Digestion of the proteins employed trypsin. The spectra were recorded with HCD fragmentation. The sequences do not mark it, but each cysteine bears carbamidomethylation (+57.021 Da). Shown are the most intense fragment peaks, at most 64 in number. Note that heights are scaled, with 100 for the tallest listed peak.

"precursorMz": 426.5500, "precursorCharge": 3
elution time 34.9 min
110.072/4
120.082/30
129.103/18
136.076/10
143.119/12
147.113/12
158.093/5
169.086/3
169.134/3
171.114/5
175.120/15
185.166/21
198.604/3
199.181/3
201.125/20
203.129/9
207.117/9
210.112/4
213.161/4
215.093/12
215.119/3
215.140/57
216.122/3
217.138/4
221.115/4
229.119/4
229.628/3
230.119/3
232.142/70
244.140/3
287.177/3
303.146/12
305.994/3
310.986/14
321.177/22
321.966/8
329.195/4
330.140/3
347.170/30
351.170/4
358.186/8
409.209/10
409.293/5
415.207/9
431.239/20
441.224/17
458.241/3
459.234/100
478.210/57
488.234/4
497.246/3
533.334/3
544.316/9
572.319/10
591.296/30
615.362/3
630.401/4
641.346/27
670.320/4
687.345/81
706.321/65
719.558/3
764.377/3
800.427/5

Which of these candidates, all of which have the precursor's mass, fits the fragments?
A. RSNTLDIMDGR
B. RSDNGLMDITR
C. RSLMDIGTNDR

A, RSNTLDIMDGR. The matched b and y ions number 13 for A, 2 for B and 2 for C.

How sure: 99%
Labelled peaks: 459.234 b4+; 687.345 b6+; 232.142 y2+; 706.321 y6+; 478.210 y4+; 215.140 internal TL; 591.296 y5+; 347.170 y3+; 431.239 a4+; 201.125 internal LD-CO; 441.224 b4-H2O+; 175.120 y1+; 572.319 b5+; 358.186 b3+; 800.427 b7+; 158.093 y1-NH3+; 229.119 internal LD; 670.320 b6-NH3+; 221.115 b4-H2O++; 230.119 b4++; 330.140 y3-NH3+; 244.140 b2+